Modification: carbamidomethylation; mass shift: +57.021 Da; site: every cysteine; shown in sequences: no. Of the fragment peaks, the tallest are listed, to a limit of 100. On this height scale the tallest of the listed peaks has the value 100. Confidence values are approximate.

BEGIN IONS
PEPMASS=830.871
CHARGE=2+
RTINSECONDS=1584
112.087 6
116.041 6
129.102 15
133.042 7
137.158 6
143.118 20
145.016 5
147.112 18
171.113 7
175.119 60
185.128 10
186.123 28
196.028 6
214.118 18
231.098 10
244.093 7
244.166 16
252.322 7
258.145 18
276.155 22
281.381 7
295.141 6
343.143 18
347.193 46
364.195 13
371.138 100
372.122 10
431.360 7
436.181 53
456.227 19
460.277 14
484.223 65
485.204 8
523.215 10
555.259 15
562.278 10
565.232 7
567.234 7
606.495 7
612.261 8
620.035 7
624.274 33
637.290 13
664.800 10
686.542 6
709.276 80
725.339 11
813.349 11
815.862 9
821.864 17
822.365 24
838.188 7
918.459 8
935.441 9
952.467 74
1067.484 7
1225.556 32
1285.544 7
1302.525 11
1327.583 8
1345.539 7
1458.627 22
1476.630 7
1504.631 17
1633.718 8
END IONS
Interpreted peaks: {"175.119": "y1", "562.278": "y5", "725.339": "y6", "952.467": "y8", "1067.484": "y9", "1225.556": "y11", "171.113": "b2", "436.181": "b4", "523.215": "b5", "709.276": "b7", "935.441": "y8-NH3", "1345.539": "y12-NH3", "143.118": "a2", "821.864": "prec-H2O++", "822.365": "prec-NH3++", "112.087": "imm(R-NH3)"}
Best match: GLQDSADQVYQGAMR with a sodium ion in place of a proton (+21.982 Da) (unlocalised) [0.90]
Observed mass: 1659.727 Da

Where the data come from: Proteolytic enzyme: trypsin. Source instrument: Q Exactive.